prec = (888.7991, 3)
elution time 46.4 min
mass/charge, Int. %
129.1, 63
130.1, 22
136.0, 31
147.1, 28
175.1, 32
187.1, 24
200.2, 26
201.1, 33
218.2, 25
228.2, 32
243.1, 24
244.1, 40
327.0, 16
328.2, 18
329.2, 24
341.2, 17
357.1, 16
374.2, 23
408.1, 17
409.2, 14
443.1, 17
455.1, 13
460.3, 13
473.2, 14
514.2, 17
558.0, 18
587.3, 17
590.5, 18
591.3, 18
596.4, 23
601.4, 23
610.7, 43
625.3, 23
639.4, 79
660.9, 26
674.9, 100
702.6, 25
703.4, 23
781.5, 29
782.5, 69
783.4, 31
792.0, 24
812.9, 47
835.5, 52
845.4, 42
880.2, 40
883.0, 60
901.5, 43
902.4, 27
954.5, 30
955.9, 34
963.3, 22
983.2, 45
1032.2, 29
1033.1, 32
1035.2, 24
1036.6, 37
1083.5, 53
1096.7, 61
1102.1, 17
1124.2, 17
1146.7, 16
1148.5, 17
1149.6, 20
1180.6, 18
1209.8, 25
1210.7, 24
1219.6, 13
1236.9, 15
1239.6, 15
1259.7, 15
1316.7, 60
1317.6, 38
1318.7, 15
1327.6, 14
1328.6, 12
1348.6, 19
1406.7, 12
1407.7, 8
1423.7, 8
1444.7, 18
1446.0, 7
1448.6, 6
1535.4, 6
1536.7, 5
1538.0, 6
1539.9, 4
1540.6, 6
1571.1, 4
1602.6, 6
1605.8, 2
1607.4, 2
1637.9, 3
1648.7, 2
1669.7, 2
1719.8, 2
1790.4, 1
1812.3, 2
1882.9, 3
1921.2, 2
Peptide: IRLAGEGEAGEHGAPAGDLYVQVQVK, 0.99
Molecular formula: C116H186N34O38
Monoisotopic mass: 2663.3667 Da
Bonds covered: 13 of 25
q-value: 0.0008
Annotated peaks:
129.1 y1-H2O+
136.0 imm Y
147.1 y1+
357.1 y3-NH3+
374.2 y3+
473.2 y4+
601.4 y5+
610.7 b12++ or y11++
639.4 b13++
674.9 b14++
883.0 parent-H2O+++
901.5 b19++
954.5 b10+
983.2 b20++
1083.5 b11+
1096.7 b22++
1148.5 y10+
1219.6 y11+
1259.7 b25++ or b13-H2O+
1316.7 y12+
1317.6 y12+ 13C
1348.6 b14+
1444.7 y14+

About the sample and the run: Protein cleavage by trypsin. Note that the data were acquired on Orbitrap Fusion with HCD fragmentation. Expect fragment mass errors of up to 0.5 m/z.